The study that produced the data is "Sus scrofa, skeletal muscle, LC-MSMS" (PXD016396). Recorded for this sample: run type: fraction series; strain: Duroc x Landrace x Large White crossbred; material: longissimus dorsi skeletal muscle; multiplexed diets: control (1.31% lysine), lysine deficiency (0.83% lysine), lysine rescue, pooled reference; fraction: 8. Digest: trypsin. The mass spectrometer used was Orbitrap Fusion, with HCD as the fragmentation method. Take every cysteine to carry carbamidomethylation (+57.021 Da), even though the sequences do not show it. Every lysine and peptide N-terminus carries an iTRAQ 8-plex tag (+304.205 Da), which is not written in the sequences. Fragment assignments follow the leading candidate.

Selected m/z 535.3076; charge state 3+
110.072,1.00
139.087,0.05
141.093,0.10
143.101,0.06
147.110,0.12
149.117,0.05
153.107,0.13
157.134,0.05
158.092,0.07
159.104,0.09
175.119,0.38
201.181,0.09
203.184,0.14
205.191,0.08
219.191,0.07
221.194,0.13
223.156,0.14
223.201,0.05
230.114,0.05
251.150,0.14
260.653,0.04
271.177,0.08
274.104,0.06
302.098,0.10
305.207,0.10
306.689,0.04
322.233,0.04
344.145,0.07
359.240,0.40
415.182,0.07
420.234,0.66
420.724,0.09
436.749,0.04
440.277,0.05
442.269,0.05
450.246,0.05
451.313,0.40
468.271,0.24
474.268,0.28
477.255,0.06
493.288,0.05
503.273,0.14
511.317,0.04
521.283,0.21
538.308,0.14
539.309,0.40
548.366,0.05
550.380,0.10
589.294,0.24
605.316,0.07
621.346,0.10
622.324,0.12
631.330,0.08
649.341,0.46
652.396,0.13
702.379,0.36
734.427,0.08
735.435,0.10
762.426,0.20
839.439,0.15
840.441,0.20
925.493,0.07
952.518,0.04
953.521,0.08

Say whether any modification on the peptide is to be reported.
None to report.

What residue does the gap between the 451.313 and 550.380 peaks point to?
Delta = 99.067; match: valine (V) (residue mass 99.068).

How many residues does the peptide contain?
9 residues in total.

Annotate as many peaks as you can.
451.31 = y(1); 550.38 = y(2); 952.52 = y(6); 468.27 = b(1); 539.31 = b(2); 652.40 = b(3); 925.49 = b(6); 735.44 = b(4)-H2O; 440.28 = a(1); 511.32 = a(2)

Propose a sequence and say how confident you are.
YALTGDEVK
P(correct): 99%

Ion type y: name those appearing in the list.
y1, y2 and y6.

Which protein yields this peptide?
40S ribosomal protein S4 (A0A8D1GVT0), residues 54 to 62; number of other genes with the same peptide: 3.